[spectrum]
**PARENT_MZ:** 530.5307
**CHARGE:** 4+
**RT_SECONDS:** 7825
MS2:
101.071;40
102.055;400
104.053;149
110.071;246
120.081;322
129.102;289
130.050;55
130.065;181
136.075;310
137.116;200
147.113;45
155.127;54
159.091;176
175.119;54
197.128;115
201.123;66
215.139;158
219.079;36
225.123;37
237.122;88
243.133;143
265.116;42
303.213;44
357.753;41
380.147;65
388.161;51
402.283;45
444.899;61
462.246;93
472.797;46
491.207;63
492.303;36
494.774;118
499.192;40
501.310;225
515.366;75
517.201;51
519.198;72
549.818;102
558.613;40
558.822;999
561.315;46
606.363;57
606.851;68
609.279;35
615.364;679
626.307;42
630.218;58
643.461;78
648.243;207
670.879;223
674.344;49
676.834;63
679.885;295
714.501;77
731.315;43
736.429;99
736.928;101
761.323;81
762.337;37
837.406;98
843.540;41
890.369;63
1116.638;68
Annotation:
147.113 → y1 +K
303.213 → y2 +R
402.283 → y3 +V
515.366 → y4 +L
643.461 → y5 +K
714.501 → y6 +A
357.753 → y6^2
843.540 → y7 +E
472.797 → y8^2 +T
501.310 → y9^2 +G
1116.638 → y10 +N(+0.98)
558.822 → y10^2
615.364 → y11^2 +L
679.885 → y12^2 +E
736.429 → y13^2 +L
219.079 → b2 +MS
519.198 → b5 +GGW
648.243 → b6 +E
761.323 → b7 +L
890.369 → b8 +E
129.102 → y1-H2O
492.303 → y9-H2O^2
549.818 → y10-H2O^2
606.363 → y11-H2O^2
606.851 → y11-NH3^2
670.879 → y12-H2O^2
491.207 → a5
215.139 → int EL-CO
225.123 → int EL-H2O
243.133 → int EL
388.161 → int SGGW
102.055 → Imm-E
104.053 → Imm-M
159.091 → Imm-W
736.928 → y13^2 iso1
Sequence: MSGGWELELN(+0.98)GTEAKLVRK
ID confidence: 99%
Runners-up: -
PTMs: deamidation on N10 | Precursor mass error: +7.4 ppm | Intensity explained: 66% | Bond coverage: 15 of 18 | From protein: Complement component 1 Q subcomponent-binding protein, mitochondrial (C1QBP, Q07021) | Protein positions: 105-123 | Precursor neutral mass: 2118.094 Da

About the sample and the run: Sampled organism(s): Homo sapiens. Recorded for this sample: material: prostate tissue (FFPE radical prostatectomy); extract: whole cell protein extract, SAX fractionated; method: Super-SILAC spike-in reference, Q Exactive. Digestion: trypsin. The peptide ions were fragmented by HCD.